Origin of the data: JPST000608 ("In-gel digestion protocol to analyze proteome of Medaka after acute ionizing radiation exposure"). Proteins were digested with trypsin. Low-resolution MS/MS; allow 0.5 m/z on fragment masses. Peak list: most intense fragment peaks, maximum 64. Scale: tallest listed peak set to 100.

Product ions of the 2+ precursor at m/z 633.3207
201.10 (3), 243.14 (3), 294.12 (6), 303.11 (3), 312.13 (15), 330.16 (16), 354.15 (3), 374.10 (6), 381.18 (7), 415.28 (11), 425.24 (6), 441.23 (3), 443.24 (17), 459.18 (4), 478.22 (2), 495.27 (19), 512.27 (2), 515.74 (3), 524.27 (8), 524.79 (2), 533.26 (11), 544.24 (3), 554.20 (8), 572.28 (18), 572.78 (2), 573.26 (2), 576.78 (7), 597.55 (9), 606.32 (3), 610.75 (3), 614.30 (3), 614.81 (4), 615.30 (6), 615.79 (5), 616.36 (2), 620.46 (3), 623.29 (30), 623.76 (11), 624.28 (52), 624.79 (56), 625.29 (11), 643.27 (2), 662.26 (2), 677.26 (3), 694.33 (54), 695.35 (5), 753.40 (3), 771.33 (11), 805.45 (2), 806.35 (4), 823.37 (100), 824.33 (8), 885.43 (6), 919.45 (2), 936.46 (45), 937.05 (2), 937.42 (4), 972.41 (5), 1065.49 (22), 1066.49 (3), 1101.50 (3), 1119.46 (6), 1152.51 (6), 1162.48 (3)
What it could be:
1) LSEIEAQNSFK | 0.99
Formula: C55H88N14O20
Theoretical neutral mass: 1264.6299 Da
Explained intensity: 78%
Bond coverage: 10 of 10
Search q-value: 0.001
Observed mass: 1264.627 Da
What each peak is:
201.10 3 b2
243.14 3 none
294.12 6 y2
303.11 3 none
312.13 15 b3-H2O
330.16 16 b3
354.15 3 none
374.10 6 none
381.18 7 y3
415.28 11 a4
425.24 6 b4-H2O
441.23 3 none
443.24 17 b4
459.18 4 none
478.22 2 y4-NH3
495.27 19 y4
512.27 2 none
515.74 3 none
524.27 8 none
524.79 2 none
533.26 11 y9(2+)
544.24 3 a5
554.20 8 b5-H2O
572.28 18 b5
572.78 2 none
573.26 2 none
576.78 7 y10(2+)
597.55 9 none
606.32 3 y5-NH3
610.75 3 none
614.30 3 none
614.81 4 none
615.30 6 a6
615.79 5 none
616.36 2 none
620.46 3 none
623.29 30 y5
623.76 11 none
624.28 52 none
624.79 56 prec-H2O(2+)
625.29 11 none
643.27 2 b6
662.26 2 none
677.26 3 y6-NH3
694.33 54 y6
695.35 5 y6 isotope
753.40 3 b7-H2O
771.33 11 b7
805.45 2 y7-H2O
806.35 4 y7-NH3
823.37 100 y7
824.33 8 y7 isotope
885.43 6 b8
919.45 2 y8-NH3
936.46 45 y8
937.05 2 none
937.42 4 none
972.41 5 b9
1065.49 22 y9
1066.49 3 y9 isotope
1101.50 3 b10-H2O
1119.46 6 b10
1152.51 6 y10
1162.48 3 none